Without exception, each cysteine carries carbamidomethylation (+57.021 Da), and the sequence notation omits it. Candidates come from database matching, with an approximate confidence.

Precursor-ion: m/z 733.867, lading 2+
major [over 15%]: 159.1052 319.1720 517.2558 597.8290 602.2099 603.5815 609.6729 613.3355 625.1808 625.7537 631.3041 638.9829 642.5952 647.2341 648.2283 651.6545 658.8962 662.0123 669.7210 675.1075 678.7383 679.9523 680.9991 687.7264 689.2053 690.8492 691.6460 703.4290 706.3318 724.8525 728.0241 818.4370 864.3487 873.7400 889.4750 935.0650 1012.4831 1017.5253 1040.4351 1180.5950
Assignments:
319.1720 y3 +GSR
818.4370 y8
889.4750 y9 +A
1017.5253 y10 +Q
1180.5950 y11 +Y
724.8525 prec-H2O++
Likeliest peptide: GAGTYQADSVVVGSR
Reliability: fairly confident, 90%
Runners-up: none found
Bond coverage: 5 of 14
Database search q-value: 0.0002
Species: Toxoplasma gondii
Residues whose order the peaks leave open: G1-T4, D8-V12, G13-R15

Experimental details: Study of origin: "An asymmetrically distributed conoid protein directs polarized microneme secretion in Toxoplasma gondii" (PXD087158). In terms of species, the sample is from Toxoplasma gondii ME49. Proximity-labelling proteomics in Toxoplasma gondii to map protein neighbourhoods of the inner conoid. CF5-TurboID samples were compared with cytosolic TurboID controls, and N- and C-terminal ICAT TurboID fusions were compared with matching controls, with two to three biological replicates each. The sample: extract: streptavidin enrichment of biotinylated proteins, in-gel tryptic digest. Protease used: trypsin.